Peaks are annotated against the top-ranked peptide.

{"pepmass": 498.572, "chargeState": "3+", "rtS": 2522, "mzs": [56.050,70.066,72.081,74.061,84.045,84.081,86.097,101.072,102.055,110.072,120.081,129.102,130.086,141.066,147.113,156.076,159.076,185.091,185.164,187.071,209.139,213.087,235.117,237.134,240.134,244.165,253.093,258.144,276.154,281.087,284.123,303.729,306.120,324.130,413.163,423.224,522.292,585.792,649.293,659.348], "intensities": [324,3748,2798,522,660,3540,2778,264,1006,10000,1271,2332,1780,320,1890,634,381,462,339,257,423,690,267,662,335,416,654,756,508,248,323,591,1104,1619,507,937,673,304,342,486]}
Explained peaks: 147.113: y1; 74.061: y1²⁺; 276.154: y2; 423.224: y3; 522.292: y4; 659.348: y5; 585.792: y10²⁺; 187.071: b2; 324.130: b3; 129.102: y1-H2O; 130.086: y1-NH3; 258.144: y2-H2O; 306.120: b3-H2O; 159.076: a2; 185.091: int PD-CO; 209.139: int VH-CO; 213.087: int PD; 235.117: int HP; 237.134: int VH; 253.093: int DH; 284.123: int PDA; 649.293: int PDAEVH; 70.066: Imm-P; 72.081: Imm-V; 84.045: Imm-E-H2O; 84.081: Imm-K-NH3; 102.055: Imm-E; 110.072: Imm-H; 120.081: Imm-F
Hits:
#1 ADHPDAEVHVFEK, probability 0.99
Elemental formula: C66H96N18O22; Calculated monoisotopic mass: 1492.6947 Da; Intensity explained: 86%; Bond coverage: 7 of 12

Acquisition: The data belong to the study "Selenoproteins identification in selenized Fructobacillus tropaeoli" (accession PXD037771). The sample analysed here came from Fructobacillus tropaeoli. Conditions of this sample: strain: CRL 2034; material: cell-free extract; medium: MRSf; time: 24 h growth; extract: size-exclusion chromatography selenium peak fraction, trypsin digest. The protein sample was treated with trypsin for digestion. Instrument: Q Exactive HF (fragmentation by HCD).